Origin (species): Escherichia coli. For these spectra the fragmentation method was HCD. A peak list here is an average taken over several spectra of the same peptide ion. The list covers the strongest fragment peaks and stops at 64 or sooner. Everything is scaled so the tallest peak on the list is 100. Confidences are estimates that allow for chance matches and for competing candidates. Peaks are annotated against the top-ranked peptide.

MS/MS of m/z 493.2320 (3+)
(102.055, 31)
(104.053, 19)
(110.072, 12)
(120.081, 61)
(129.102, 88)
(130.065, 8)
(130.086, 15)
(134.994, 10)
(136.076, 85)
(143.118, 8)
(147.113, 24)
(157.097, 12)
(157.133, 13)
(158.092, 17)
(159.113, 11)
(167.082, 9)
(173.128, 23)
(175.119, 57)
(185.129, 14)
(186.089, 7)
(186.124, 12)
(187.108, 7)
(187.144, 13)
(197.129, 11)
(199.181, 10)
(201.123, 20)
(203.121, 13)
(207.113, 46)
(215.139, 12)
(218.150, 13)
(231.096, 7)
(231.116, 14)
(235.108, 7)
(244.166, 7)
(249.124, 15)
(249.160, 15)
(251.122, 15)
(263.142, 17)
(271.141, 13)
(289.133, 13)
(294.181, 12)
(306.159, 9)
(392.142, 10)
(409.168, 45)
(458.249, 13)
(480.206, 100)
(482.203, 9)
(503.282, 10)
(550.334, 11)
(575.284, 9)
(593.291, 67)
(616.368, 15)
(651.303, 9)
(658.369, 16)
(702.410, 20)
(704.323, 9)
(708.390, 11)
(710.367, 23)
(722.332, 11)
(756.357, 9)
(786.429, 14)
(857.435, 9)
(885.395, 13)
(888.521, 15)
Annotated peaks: imm(E) (102.06) | imm(M) (104.05) | imm(F) (120.08) | imm(Y) (136.08) | internal-LA-CO (157.13) | y1-NH3 (158.09) | y1 (175.12) | internal-LA (185.13) | a2 (207.11) | internal-TE (231.10) | b2 (235.11) | y2-NH3 (289.13) | y2 (306.16) | y3-NH3 (392.14) | y3 (409.17) | y4 (480.21) | b5-H2O (575.28) | b5 (593.29) | y6-H2O (704.32) | y6 (722.33) | b6 (756.36) | b7 (885.40)
Leading candidate: SFKTEYELACMR
P(correct): 99%
Mods: none
Monoisotopic mass: 1476.6741 Da
Matched intensity: 51%
Cleavages seen: 8 of 11
Species: Escherichia coli
Order not shown by the fragments: S1-F2, K3-E5